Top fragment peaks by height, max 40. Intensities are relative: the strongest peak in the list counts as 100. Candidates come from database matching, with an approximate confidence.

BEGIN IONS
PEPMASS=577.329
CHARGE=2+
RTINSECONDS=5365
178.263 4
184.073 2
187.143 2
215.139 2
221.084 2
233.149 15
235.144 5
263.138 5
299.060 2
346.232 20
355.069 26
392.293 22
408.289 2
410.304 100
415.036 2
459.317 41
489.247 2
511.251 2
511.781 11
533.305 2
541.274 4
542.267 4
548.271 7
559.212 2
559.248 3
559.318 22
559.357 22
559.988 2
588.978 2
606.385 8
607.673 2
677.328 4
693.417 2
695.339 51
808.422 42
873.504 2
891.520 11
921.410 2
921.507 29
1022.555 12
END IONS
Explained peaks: 215.139 is y2-H2O, 233.149 is y2, 235.144 is a2, 263.138 is b2, 346.232 is y3, 459.317 is y4, 548.271 is b5, 606.385 is y5, 677.328 is b6-H2O, 693.417 is y6, 695.339 is b6, 808.422 is b7, 873.504 is y8-H2O, 891.520 is y8, 921.507 is b8, 1022.555 is b9
Possible peptides:
1) VYPTSFIITI [secure]
Elemental formula: C57H88N10O15 | Calculated monoisotopic mass: 1152.6431 Da | Share of listed intensity explained: 51% | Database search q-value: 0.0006 | Observed mass: 1152.643 Da | Order not fixed by the main ion series: V1-Y2, P3-T4

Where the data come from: This one is from Homo sapiens. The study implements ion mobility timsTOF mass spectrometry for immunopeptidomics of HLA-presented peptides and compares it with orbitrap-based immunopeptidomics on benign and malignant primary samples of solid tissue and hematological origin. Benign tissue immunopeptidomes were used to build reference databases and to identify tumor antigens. Conditions of this sample: extract: HLA ligand immunoaffinity purification; method: Orbitrap Fusion Lumos DDA. The experiment did not involve protease digestion of the sample. MS2 fragmentation method: CID.